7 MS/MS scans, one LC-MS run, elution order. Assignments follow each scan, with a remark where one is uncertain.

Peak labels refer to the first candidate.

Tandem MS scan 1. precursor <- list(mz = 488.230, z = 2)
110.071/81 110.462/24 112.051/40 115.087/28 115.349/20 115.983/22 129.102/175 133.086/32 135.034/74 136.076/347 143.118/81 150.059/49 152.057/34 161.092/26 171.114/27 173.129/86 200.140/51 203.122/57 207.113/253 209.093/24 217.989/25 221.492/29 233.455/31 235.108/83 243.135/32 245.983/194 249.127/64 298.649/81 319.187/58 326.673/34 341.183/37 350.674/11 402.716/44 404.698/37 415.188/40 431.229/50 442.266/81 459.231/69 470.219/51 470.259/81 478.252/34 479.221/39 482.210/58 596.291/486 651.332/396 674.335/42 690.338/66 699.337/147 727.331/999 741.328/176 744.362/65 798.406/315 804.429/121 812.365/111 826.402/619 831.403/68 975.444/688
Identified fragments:
| m/z | ion |
|---|---|
| 150.059 | y1 |
| 249.127 | y2 |
| 744.362 | y6 |
| 831.403 | y7 |
| 459.231 | b5 |
| 596.291 | b6 |
| 298.649 | b6 2+ |
| 727.331 | b7 |
| 826.402 | b8 |
| 404.698 | b8-H2O 2+ |
| 699.337 | a7 |
| 798.406 | a8 |
| 479.221 | precursor-H2O 2+ |
| 110.071 | imm. H |
Call: GSSARHMVM
ID confidence: firm, 99%
Lower-ranked matches: none found
Theoretical neutral mass: 974.4426 Da
Backbone bonds with an ion: 6 of 8
Protein match: Poly(U)-binding-splicing factor PUF60 (PUF60, Q9UHX1)
Residues: 444-452

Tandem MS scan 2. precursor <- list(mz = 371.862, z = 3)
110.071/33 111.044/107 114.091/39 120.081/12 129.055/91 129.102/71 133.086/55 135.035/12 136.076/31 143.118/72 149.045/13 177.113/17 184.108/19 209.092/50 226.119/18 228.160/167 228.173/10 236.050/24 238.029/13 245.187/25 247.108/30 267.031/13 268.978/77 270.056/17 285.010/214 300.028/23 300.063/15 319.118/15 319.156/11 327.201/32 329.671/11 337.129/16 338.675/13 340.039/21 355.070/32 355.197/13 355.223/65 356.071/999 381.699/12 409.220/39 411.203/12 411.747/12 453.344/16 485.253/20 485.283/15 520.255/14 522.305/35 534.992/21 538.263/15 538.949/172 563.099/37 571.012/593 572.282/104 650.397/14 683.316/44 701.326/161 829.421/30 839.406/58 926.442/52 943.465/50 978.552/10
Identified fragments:
| m/z | ion |
|---|---|
| 485.253 | y3 |
| 572.282 | y4 |
| 701.326 | y5 |
| 829.421 | y6 |
| 943.465 | y7 |
| 683.316 | y5-H2O |
| 926.442 | y7-NH3 |
| 143.118 | a2 |
| 120.081 | imm. F |
| 136.076 | imm. Y |
Call: GLNKESFRY
ID confidence: good, 90%
Lower-ranked matches: none found
Theoretical neutral mass: 1112.5615 Da
Backbone bonds with an ion: 5 of 8
Protein match: Lysine-specific demethylase 9 (RSBN1, Q5VWQ0)
Residues: 303-311

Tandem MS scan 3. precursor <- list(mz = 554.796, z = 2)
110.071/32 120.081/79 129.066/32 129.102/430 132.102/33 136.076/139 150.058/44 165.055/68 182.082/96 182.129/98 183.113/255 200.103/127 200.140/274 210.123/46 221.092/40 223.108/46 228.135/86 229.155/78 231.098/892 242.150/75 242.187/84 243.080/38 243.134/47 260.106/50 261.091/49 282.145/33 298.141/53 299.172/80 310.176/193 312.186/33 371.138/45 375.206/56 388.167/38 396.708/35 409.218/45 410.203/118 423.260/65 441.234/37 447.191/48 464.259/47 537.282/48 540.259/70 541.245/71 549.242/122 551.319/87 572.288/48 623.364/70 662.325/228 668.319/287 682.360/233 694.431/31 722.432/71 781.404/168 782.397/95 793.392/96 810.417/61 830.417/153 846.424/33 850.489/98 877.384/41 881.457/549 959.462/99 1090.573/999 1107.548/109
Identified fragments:
| m/z | ion |
|---|---|
| 182.082 | y1 |
| 310.176 | y2 |
| 423.260 | y3 |
| 551.319 | y4 |
| 682.360 | y5 |
| 810.417 | y6 |
| 881.457 | y7 |
| 441.234 | y7 2+ |
| 228.135 | b2 |
| 299.172 | b3 |
| 464.259 | b8 2+ |
| 793.392 | y6-NH3 |
| 210.123 | b2-H2O |
| 282.145 | b3-NH3 |
| 409.218 | b4-H2O |
| 410.203 | b4-NH3 |
| 540.259 | b5-H2O |
| 541.245 | b5-NH3 |
| 668.319 | b6-H2O |
| 781.404 | b7-H2O |
| 200.140 | a2 |
| 388.167 | int QMQ |
| 136.076 | imm. Y |
Call: QVAQMQLKY
ID confidence: firm, 99%
Lower-ranked matches: none found
Theoretical neutral mass: 1107.5747 Da
Backbone bonds with an ion: 7 of 8
Protein match: Spermidine synthase (SRM, P19623)
Residues: 270-278

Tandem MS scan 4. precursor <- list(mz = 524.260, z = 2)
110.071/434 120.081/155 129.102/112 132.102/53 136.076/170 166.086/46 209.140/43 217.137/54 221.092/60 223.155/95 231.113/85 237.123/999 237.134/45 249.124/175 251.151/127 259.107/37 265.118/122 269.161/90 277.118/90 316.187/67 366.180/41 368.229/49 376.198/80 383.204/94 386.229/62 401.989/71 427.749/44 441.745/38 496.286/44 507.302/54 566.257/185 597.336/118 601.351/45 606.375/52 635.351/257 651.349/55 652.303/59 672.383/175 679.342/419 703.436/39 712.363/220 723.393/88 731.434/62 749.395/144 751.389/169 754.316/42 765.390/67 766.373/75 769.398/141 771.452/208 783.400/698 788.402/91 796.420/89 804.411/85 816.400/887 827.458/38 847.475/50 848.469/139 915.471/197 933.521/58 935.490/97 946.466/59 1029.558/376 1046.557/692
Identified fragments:
| m/z | ion |
|---|---|
| 132.102 | y1 |
| 269.161 | y2 |
| 383.204 | y3 |
| 496.286 | y4 |
| 597.336 | y5 |
| 712.363 | y6 |
| 783.400 | y7 |
| 946.466 | y8 |
| 265.118 | b2 |
| 251.151 | y2-H2O |
| 366.180 | y3-NH3 |
| 765.390 | y7-H2O |
| 766.373 | y7-NH3 |
| 237.123 | a2 |
| 110.071 | imm. H |
| 136.076 | imm. Y |
Call: TYADTLNHL
ID confidence: firm, 99%
Lower-ranked matches: none found
Theoretical neutral mass: 1046.5033 Da
Backbone bonds with an ion: 8 of 8
Protein match: NBAS subunit of NRZ tethering complex (NBAS, A2RRP1)
Residues: 1950-1958

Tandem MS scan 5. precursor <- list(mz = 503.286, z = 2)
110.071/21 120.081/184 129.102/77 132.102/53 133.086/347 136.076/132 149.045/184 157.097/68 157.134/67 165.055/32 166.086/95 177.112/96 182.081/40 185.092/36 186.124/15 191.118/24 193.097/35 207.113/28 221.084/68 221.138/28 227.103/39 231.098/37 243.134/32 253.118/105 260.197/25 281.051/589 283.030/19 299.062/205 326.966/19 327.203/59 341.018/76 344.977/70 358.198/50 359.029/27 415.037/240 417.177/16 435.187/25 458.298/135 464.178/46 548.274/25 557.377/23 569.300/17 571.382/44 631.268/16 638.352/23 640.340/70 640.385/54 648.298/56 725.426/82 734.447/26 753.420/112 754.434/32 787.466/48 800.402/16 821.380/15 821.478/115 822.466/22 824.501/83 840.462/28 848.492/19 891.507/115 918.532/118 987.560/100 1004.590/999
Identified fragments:
| m/z | ion |
|---|---|
| 132.102 | y1 |
| 260.197 | y2 |
| 458.298 | y4 |
| 571.382 | y5 |
| 734.447 | y6 |
| 821.478 | y7 |
| 918.532 | y8 |
| 185.092 | b2 |
| 435.187 | b4 |
| 548.274 | b5 |
| 221.138 | y4-NH3 2+ |
| 417.177 | b4-H2O |
| 157.097 | a2 |
| 136.076 | imm. Y |
Call: SPSYLPTKL
ID confidence: good, 90%
Lower-ranked matches: none found
Theoretical neutral mass: 1004.5542 Da
Backbone bonds with an ion: 7 of 8
Protein match: HEAT repeat-containing protein 5A (HEATR5A, Q86XA9)
Residues: 105-113

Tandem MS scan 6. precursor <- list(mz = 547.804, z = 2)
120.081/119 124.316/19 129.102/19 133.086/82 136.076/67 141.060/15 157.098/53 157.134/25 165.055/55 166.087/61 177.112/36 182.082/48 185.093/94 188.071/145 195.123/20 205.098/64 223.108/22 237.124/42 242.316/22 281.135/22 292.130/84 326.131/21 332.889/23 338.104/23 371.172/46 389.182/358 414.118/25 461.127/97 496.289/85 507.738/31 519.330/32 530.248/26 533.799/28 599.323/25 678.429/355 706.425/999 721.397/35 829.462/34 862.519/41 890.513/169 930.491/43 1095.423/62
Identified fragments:
| m/z | ion |
|---|---|
| 205.098 | y1 |
| 292.130 | y2 |
| 389.182 | y3 |
| 599.323 | y5 |
| 496.289 | b4 |
| 706.425 | b6 |
| 890.513 | b8 |
| 371.172 | y3-H2O |
| 678.429 | a6 |
| 862.519 | a8 |
| 157.098 | int PS-CO |
| 185.093 | int PS |
Call: RLPEPLPSW
ID confidence: firm, 99%
Lower-ranked matches: none found
Theoretical neutral mass: 1093.5920 Da
Backbone bonds with an ion: 4 of 8
Protein match: Leucine-rich repeats and immunoglobulin-like domains protein 3 (LRIG3, Q6UXM1)
Residues: 67-75

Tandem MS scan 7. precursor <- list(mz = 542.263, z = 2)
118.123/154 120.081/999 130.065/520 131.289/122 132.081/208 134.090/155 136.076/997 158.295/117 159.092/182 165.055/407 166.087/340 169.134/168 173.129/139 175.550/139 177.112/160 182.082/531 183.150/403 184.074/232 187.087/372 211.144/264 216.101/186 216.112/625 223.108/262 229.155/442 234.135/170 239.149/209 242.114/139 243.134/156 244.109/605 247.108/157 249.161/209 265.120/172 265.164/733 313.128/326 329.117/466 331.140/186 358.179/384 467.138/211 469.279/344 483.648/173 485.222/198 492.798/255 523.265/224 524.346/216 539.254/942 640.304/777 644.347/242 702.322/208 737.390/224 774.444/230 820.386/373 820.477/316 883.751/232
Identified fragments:
| m/z | ion |
|---|---|
| 182.082 | y1 |
| 329.117 | y2 |
| 539.254 | y4 |
| 640.304 | y5 |
| 244.109 | b2 |
| 331.140 | b3 |
| 265.120 | y2-CH4SO |
| 313.128 | b3-H2O |
| 216.112 | a2 |
| 358.179 | int PLM[+15.9949] |
| 136.076 | imm. Y |
| 159.092 | imm. W |
Call: GWSITPLM[+15.9949]Y
ID confidence: fair, 70%
Lower-ranked matches: GWSITPIM[+15.9949]Y (speculative, 30%)
The I/L forms fit the peaks equally well.

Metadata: The biological source of the sample is Homo sapiens. Experimental condition: material: primary tumor tissue (colon); clinical group: mucinous adenocarcinoma; extract: HLA class I peptides (W6/32 immunoprecipitation). Digestion: none; peptides measured without protease treatment. Which instrument? Orbitrap Ascend.